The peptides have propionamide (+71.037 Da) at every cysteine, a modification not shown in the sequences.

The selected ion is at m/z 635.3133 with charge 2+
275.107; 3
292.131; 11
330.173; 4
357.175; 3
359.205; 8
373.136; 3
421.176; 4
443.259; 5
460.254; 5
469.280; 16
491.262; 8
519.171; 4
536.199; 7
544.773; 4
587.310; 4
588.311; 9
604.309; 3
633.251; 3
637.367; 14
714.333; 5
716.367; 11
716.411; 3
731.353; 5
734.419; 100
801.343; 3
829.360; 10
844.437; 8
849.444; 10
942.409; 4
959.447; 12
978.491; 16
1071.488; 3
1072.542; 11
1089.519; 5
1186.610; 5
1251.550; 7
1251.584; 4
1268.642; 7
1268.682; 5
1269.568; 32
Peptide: YQEDPPAPQPK [0.99]
Molecular formula: C57H84N14O19
Error: +6.6 ppm
Explained intensity: 59%
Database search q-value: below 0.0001
Source protein: Tight junction protein 2 (TJP2, Q9UDY2)
Position in protein: 479-489
Precursor neutral mass: 1268.612 Da
Assignments:
469.28	y4
637.37	y6
734.42	y7
849.44	y8
978.49	y9
292.13	b2
421.18	b3
536.20	b4
633.25	b5
801.34	b7
359.21	y7-NH3 2+
1089.52	y10-NH3
544.77	y10-H2O 2+
275.11	b2-NH3
519.17	b4-NH3
373.14	int QED
491.26	int PPAPQ
588.31	int PPAPQP

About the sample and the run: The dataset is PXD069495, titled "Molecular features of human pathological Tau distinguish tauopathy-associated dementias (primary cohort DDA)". Source organism: Homo sapiens. The sample: material: cerebral cortex; clinical group: chronic traumatic encephalopathy; extract: sarkosyl-insoluble fraction. For digestion, trypsin was used. Data acquired on timsTOF Pro.